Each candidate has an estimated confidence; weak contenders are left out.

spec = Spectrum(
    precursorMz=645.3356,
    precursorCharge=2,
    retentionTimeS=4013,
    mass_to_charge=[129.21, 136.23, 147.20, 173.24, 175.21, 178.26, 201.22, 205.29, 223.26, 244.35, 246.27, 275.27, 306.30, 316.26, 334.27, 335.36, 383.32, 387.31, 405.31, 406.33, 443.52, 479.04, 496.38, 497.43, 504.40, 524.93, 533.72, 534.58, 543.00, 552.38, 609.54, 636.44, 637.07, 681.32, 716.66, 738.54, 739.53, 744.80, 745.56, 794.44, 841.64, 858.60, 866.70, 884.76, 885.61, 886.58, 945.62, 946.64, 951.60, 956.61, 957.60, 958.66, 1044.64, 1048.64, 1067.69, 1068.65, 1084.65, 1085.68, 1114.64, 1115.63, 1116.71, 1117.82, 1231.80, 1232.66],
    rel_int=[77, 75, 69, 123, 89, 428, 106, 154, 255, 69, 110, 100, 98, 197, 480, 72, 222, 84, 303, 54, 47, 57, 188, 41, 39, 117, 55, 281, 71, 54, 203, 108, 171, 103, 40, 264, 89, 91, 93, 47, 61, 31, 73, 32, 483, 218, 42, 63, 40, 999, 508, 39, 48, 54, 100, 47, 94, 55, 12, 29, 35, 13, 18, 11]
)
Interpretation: [Acetyl]-YQAFELIHAR 85%
Modified residues: acetylation on the N-terminus
Intensity explained: 71%
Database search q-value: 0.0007
Neutral mass: 1288.657 Da
Residues whose order the peaks leave open: none
Annotation: imm(Y) at 136.23 | y(1) at 175.21 | a(1) at 178.26 | y(2) at 246.27 | a(2) at 306.30 | b(2)-H2O at 316.26 | b(2) at 334.27 | y(3) at 383.32 | b(3)-H2O at 387.31 | b(3) at 405.31 | b(3) isotope at 406.33 | y(7)++ at 443.52 | y(8)++ at 479.04 | y(4) at 496.38 | y(4) isotope at 497.43 | y(9)++ at 543.00 | b(4) at 552.38 | y(5) at 609.54 | p-H2O++ at 636.44 | b(5) at 681.32 | y(6) at 738.54 | y(6) isotope at 739.53 | b(6) at 794.44 | y(7) at 885.61 | y(7) isotope at 886.58 | y(8) at 956.61 | y(8) isotope at 957.60 | b(8) at 1044.64 | y(9)-NH3 at 1067.69 | y(9)-NH3 isotope at 1068.65 | y(9) at 1084.65 | y(9) isotope at 1085.68 | b(9) at 1115.63

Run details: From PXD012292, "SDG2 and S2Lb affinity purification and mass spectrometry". This sample is of Arabidopsis thaliana origin. Recorded for this sample: material: seedlings; time: 10 days old. The proteins underwent trypsin digestion. Recorded on Orbitrap Fusion. Expect fragment mass errors of up to 0.5 m/z.